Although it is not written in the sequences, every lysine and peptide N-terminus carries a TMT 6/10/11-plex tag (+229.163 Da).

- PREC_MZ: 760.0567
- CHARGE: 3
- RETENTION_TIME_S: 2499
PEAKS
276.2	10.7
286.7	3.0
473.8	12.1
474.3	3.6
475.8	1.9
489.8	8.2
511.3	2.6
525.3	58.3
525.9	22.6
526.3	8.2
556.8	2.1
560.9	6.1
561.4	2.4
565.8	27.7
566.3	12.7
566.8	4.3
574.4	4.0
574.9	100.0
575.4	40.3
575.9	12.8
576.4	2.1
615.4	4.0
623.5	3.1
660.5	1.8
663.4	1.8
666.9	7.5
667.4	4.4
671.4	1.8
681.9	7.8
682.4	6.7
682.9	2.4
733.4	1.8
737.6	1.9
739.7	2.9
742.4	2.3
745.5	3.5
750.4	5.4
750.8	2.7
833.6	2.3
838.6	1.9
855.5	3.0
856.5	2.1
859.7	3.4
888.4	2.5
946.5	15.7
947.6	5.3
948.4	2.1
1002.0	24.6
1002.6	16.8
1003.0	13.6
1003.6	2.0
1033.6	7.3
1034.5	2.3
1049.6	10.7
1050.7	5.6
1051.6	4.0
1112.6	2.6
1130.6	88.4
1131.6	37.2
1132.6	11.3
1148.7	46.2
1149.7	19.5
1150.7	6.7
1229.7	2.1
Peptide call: RAN[Deamidated]ASTFAVPSPVSNSADTR
Confidence: 0.85
Other contenders: something else - 0.15
Chemical formula: C93[13C]4H157N28[15N]O34 | Intensity explained: 68% | Cleavages seen: 8 of 19 | Protein: Laminin subunit beta-2 (Lamb2, Q61292) | Protein positions: 1347-1366 | Protein's organism: Mus musculus | Measured neutral mass: 2277.148 Da | Residues whose order the peaks leave open: R1-F7, P12-V13, N15-D18, T19-R20
Peak labels: 276.2 y2, 473.8 y9²⁺, 489.8 b7²⁺, 525.3 b8²⁺, 556.8 y11-H2O²⁺, 565.8 y11²⁺, 574.9 b9²⁺, 623.5 b10²⁺, 663.4 y6, 666.9 b11²⁺, 750.4 y7, 946.5 y9, 947.6 y9 iso1, 1002.0 b18²⁺, 1033.6 y10, 1034.5 y10 iso1, 1049.6 b8, 1050.7 b8 iso1, 1112.6 y11-H2O, 1130.6 y11, 1131.6 y11 iso1, 1148.7 b9, 1149.7 b9 iso1, 1229.7 y12

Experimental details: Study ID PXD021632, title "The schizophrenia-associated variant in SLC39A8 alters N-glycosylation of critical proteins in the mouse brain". The sample derives from Mus musculus. The study asks whether the schizophrenia-associated A391T variant of the manganese transporter SLC39A8 changes protein N-glycosylation in the brain, using homozygous knock-in mice compared with wild type. Cortex N-glycopeptides from several mice were enriched, TMT-labelled, pooled and fractionated by high-pH reversed phase. These runs are fractions of one multiplexed pool. Sample conditions: material: cerebral cortex; time: adult; extract: N-glycopeptides (HILIC and multi-lectin enrichment, PNGase F deglycosylated); fraction: 9. Peptides were generated by digestion with trypsin. Instrument = Orbitrap Fusion Lumos; fragmentation = CID. The fragment scans are low resolution (about ±0.5 m/z).